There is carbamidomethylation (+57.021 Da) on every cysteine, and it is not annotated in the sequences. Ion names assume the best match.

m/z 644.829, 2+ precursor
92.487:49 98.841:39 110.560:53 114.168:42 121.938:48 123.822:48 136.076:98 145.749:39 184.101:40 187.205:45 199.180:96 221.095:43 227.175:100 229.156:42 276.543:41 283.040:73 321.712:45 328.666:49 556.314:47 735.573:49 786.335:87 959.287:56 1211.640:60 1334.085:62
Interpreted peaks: 136.08 (Imm-Y), 199.18 (a2), 227.18 (b2), 786.34 (y6)
First choice: ILYISYEEMK
Reliability: low

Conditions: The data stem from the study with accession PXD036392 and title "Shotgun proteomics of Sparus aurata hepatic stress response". Taxon: Sparus aurata. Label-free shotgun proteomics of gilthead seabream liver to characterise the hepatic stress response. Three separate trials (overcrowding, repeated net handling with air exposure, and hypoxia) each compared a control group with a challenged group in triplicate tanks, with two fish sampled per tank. Conditions of this sample: material: liver; trial: overcrowding; time: 54 days. The peptides result from digestion with trypsin. The mass spectrometer was Q Exactive.